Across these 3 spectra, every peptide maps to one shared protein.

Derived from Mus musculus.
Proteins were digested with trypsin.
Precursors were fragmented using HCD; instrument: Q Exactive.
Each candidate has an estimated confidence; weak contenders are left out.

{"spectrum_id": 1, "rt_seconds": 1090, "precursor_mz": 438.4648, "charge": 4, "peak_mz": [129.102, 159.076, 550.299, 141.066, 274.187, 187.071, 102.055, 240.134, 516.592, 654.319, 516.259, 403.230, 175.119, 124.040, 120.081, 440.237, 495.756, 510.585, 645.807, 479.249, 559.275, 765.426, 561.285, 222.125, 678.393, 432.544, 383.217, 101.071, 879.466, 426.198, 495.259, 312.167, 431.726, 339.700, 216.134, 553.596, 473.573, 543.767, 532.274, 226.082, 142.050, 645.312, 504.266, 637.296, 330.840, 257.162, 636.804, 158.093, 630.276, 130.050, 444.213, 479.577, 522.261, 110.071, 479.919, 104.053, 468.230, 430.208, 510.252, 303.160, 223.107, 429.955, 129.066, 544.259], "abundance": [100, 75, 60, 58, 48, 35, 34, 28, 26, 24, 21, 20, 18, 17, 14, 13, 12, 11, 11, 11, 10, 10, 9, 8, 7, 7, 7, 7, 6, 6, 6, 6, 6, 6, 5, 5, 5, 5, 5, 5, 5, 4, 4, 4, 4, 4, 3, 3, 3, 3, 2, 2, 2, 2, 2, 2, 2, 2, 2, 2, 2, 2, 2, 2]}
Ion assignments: 159.076 [a2], 550.299 [y4], 274.187 [y2], 187.071 [b2], 102.055 [imm(E)], 654.319 [y11++], 403.230 [y3], 175.119 [y1], 120.081 [imm(F)], 440.237 [y7++], 495.756 [y8-NH3++], 645.807 [y11-NH3++], 479.249 [y12+++], 765.426 [y6], 561.285 [y9++], 678.393 [y5], 383.217 [y6++], 101.071 [imm(Q)], 879.466 [y7], 426.198 [b4-H2O], 495.259 [y8-H2O++], 431.726 [y7-NH3++], 339.700 [y5++], 216.134 [int. SK], 645.312 [y11-H2O++], 504.266 [y8++], 257.162 [y2-NH3], 158.093 [y1-NH3], 630.276 [b6], 444.213 [b4], 522.261 [y13+++]
Call: GEEKGENQNSKFEVR, 99%

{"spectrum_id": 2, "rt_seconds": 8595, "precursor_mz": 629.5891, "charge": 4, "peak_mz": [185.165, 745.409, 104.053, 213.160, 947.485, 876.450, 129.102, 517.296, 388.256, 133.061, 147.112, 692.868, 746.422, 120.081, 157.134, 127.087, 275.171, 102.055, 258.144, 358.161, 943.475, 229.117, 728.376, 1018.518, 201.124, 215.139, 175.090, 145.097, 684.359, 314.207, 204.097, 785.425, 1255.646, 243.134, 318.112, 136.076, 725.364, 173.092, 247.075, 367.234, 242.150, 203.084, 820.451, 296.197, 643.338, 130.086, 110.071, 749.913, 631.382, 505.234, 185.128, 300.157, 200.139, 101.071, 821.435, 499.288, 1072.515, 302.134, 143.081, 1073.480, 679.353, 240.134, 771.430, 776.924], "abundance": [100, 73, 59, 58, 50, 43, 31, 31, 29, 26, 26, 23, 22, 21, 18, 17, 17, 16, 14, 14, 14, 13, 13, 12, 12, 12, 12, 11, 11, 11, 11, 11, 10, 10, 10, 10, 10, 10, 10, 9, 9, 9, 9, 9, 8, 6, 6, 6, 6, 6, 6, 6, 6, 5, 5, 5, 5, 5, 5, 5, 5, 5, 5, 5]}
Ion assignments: 185.165 [a2], 745.409 [y6], 104.053 [imm(M)], 213.160 [b2], 947.485 [y8], 876.450 [y7], 129.102 [y1-H2O], 517.296 [y4], 388.256 [y3], 147.112 [y1], 692.868 [b12++], 157.134 [int. LA-CO], 275.171 [y2], 102.055 [imm(E)], 258.144 [y2-NH3], 358.161 [int. DLE], 943.475 [b17++], 229.117 [int. DL], 728.376 [y6-NH3], 1018.518 [y9], 201.124 [int. DL-CO], 215.139 [int. LT], 175.090 [int. AM-CO], 145.097 [int. TA-CO], 684.359 [b12-NH3++], 314.207 [b3], 243.134 [int. EL], 318.112 [int. AMD], 173.092 [int. TA], 247.075 [int. MD], 367.234 [b4-H2O], 242.150 [int. LQ], 203.084 [int. AM], 820.451 [b15++], 296.197 [b3-H2O], 130.086 [y1-NH3], 185.128 [int. LA], 101.071 [imm(Q)], 499.288 [y4-H2O], 302.134 [int. TAE], 143.081 [int. AA], 771.430 [b7]
Call: VLTAEEKKELENLAAMDLELQK, 99%

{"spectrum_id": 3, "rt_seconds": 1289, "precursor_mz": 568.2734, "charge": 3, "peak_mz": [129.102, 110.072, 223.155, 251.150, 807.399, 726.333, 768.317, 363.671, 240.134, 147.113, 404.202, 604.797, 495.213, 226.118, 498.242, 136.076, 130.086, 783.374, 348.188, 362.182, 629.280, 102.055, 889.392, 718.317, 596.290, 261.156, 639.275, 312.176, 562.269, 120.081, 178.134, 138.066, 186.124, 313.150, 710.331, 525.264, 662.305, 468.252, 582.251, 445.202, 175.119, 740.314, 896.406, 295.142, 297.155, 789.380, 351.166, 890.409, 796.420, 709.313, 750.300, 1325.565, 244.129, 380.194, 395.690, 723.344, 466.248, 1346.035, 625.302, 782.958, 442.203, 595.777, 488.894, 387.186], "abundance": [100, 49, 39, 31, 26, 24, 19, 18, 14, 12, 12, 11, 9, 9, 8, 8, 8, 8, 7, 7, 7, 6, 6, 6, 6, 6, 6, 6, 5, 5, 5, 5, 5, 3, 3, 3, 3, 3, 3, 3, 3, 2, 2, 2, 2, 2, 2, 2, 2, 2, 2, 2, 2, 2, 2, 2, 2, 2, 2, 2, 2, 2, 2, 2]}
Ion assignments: 129.102 [y1-H2O], 110.072 [imm(H)], 223.155 [a2], 251.150 [b2], 807.399 [y7], 768.317 [b7], 147.113 [y1], 404.202 [y7++], 604.797 [y11++], 495.213 [b4], 130.086 [y1-NH3], 783.374 [y14++], 348.188 [y3], 362.182 [b3-H2O], 102.055 [imm(E)], 718.317 [y13-NH3++], 596.290 [y11-NH3++], 261.156 [y2], 639.275 [b6], 562.269 [precursor-H2O+++], 120.081 [imm(F)], 313.150 [int. PNT], 662.305 [y12++], 468.252 [y8++], 582.251 [b5], 896.406 [b8], 295.142 [int. PNT-H2O], 789.380 [y7-H2O], 750.300 [b7-H2O], 244.129 [y2-NH3], 380.194 [b3], 395.690 [y7-NH3++], 595.777 [b11-H2O++]
Call: HIEDSGEKPNTFSNK, 99%

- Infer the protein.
  Secretogranin-1 (Chgb, P16014).

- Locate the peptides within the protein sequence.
  GEEKGENQNSKFEVR (70-84), HIEDSGEKPNTFSNK (186-200), VLTAEEKKELENLAAMDLELQK (647-668).

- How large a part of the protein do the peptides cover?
  52 of 677 residues, which is 8%.